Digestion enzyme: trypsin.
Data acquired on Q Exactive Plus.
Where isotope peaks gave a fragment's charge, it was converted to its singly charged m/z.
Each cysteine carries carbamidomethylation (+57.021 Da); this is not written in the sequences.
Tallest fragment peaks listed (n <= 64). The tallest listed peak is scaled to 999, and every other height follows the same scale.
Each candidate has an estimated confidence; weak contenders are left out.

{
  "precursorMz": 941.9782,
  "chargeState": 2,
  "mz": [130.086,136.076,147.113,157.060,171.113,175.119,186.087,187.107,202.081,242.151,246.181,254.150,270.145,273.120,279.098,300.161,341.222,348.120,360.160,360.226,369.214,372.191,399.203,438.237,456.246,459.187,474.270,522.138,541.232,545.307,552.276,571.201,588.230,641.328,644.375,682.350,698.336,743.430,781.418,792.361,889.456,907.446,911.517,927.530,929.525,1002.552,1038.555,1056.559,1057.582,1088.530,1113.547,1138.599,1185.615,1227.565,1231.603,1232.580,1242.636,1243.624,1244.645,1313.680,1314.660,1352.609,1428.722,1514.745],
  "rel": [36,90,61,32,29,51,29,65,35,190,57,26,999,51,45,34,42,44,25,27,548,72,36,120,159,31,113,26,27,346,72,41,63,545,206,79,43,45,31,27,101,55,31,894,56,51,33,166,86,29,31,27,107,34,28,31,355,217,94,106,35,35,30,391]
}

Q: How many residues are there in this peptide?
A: 18 residues.

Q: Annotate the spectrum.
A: 147.113 y1, 246.181 y2, 360.226 y3, 474.270 y4, 545.307 y5, 644.375 y6, 927.530 y9, 1056.559 y10, 1185.615 y11, 1242.636 y12, 1313.680 y13, 1514.745 y15, 157.060 b1, 270.145 b2, 369.214 b3, 456.246 b4, 641.328 b6, 130.086 y1-NH3, 1038.555 y10-H2O, 438.237 b4-H2O, 552.276 b5-H2O, 242.151 a2, 341.222 a3, 171.113 int(VA), 186.087 int(NA), 187.107 int(VS), 202.081 int(SN), 273.120 int(SNA), 372.191 int(VSNA), 399.203 int(VANN), 1243.624 y12 isotope, 1244.645 y12 2nd isotope

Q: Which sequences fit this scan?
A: (fo)-QIVSNAGEEPSVVANNVK, 90%

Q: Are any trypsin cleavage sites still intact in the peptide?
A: Zero.

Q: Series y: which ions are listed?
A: y1, y2, y3, y4, y5, y6, y9, y10, y11, y12, y13 and y15.

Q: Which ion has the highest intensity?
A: At m/z 270.145 the ion is b2, which denotes the first 2 residues (QI), charge 1+.